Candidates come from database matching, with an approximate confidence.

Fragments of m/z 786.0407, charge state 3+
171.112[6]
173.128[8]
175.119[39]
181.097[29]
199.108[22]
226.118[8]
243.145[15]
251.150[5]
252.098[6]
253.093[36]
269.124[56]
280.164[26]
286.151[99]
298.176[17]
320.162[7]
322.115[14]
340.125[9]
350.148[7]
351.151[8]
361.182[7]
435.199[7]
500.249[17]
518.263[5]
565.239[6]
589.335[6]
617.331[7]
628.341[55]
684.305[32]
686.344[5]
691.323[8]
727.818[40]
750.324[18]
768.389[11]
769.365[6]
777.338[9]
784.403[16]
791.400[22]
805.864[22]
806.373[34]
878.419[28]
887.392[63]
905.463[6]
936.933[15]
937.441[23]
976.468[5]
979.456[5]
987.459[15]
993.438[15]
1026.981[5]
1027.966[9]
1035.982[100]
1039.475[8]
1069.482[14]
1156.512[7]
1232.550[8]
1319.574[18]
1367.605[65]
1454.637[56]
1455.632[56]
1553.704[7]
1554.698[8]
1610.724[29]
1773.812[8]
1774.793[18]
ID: [Carbamyl]-NKPTVYGVSPNYDKWEMER
Confidence in the match: 0.99
Modifications: carbamylation on the N-terminus | Formula: C104H154N28O33S | Monoisotopic mass: 2355.0954 Da | Precursor mass error: +2.1 ppm | Bonds covered: 15 of 18 | Organism: Homo sapiens | Measured neutral mass: 2355.100 Da | Residues whose order the peaks leave open: N1-K2, P10-N11, W15-E16
Annotated peaks: 171.112 [int. PT-28], 175.119 [y1], 181.097 [int. PT-18], 199.108 [int. PT], 269.124 [b2-17], 280.164 [int. PTV-18], 286.151 [b2], 298.176 [int. PTV], 320.162 [int. VYG], 435.199 [y3], 518.263 [int. PTVYG], 617.331 [int. PTVYGV], 684.305 [y10^2+], 727.818 [y11^2+], 750.324 [y5], 805.864 [y13^2+], 806.373 [y13^2+ isotope], 878.419 [y6], 887.392 [y14^2+], 936.933 [y15^2+], 937.441 [y15^2+ isotope], 987.459 [y16^2+], 993.438 [y7], 1026.981 [b17^2+], 1035.982 [y17^2+], 1156.512 [y8], 1367.605 [y10], 1454.637 [y11], 1455.632 [y11 isotope], 1553.704 [y12], 1554.698 [y12 isotope], 1610.724 [y13]

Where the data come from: This one is from Homo sapiens. Digest: trypsin. Precursors were fragmented using HCD.